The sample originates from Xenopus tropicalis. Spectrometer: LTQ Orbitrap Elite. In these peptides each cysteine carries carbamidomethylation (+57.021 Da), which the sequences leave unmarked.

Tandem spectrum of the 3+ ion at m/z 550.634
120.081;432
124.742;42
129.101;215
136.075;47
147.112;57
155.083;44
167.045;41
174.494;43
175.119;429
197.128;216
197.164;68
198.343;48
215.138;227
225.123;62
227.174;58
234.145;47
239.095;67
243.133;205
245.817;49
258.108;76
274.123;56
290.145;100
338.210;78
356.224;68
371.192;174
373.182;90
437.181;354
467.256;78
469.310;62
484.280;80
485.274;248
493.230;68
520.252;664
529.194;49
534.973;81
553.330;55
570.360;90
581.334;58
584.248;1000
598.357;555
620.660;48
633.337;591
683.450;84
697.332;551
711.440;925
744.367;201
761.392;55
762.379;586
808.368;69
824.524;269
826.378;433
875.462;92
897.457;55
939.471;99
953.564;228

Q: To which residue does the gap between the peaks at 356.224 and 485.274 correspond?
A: Gap: 129.050 | Match: glutamate (E) | Residue mass: 129.043

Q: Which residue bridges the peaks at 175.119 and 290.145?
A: The match is aspartate (D): gap 115.026, residue mass 115.027.

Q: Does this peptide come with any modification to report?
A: Yes. Present: deamidation on Q8 and oxidation on M11.

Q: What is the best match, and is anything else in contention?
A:
- KVQEILLQ[+0.9840]IFM[+15.9949]DR | 0.99

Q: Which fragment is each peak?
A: {"F immonium": 120.081, "y1": 175.119, "internal EI-CO": 215.138, "internal EI-H2O": 225.123, "internal IL": 227.174, "internal EI": 243.133, "internal QE": 258.108, "y2": 290.145, "b3": 356.224, "internal QEI": 371.192, "y3-CH4SO": 373.182, "y3": 437.181, "b4-H2O": 467.256, "internal QEIL": 484.280, "b4": 485.274, "y4-CH4SO": 520.252, "a5": 570.360, "b5-NH3": 581.334, "y4": 584.248, "b5": 598.357, "y5-CH4SO": 633.337, "a6": 683.450, "y5": 697.332, "b6": 711.440, "y6-CH4SO": 762.379, "y6-H2O": 808.368, "b7": 824.524, "y6": 826.378, "y7-CH4SO": 875.462, "b8": 953.564}

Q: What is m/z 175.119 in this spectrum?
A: The ion y1 gives the peak at m/z 175.119; it corresponds to the last residue (R), charge 1+.

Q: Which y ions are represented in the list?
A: y1, y2, y3, y4, y5 and y6.